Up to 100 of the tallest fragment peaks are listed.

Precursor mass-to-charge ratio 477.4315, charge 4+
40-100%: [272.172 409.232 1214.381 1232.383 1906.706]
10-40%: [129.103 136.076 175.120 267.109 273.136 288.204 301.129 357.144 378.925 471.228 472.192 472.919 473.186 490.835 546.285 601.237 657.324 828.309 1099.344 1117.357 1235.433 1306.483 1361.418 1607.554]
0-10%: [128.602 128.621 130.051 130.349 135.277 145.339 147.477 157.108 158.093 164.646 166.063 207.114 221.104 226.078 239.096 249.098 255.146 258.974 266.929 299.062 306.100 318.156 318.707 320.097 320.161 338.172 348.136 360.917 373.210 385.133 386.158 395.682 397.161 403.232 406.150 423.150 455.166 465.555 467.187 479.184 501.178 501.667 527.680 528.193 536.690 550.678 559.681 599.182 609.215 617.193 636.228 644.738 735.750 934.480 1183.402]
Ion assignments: 175.120 is y1, 272.172 is y2, 409.232 is y3, 546.285 is y4, 338.172 is y5^2+, 395.682 is y6^2+, 536.690 is y8^2+, 1235.433 is y9, 1306.483 is y10, 479.184 is y11^3+, 301.129 is b2, 472.192 is b4, 601.237 is b5, 501.667 is b8^2+, 1117.357 is b9, 1232.383 is b10, 1361.418 is b11, 157.108 is y1-H2O, 158.093 is y1-NH3, 255.146 is y2-NH3, 657.324 is y5-H2O, 527.680 is y8-H2O^2+, 609.215 is y9-H2O^2+, 644.738 is y10-H2O^2+, 397.161 is b3-H2O, 455.166 is b4-NH3, 1099.344 is b9-H2O, 550.678 is b9-NH3^2+, 1214.381 is b10-H2O, 273.136 is a2, 1906.706 is p, 249.098 is int. EH-H2O, 267.109 is int. EH, 136.076 is Y immonium
Assignment: HYNGEAYEDDEHHPR + a calcium ion in place of two protons (+37.947 Da) (site open) 0.90

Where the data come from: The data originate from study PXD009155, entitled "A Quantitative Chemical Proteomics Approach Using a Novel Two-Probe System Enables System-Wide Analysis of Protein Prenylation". Organisms in this study: Homo sapiens and Mus musculus. Proteins were proteolysed with trypsin. MS used: Q Exactive.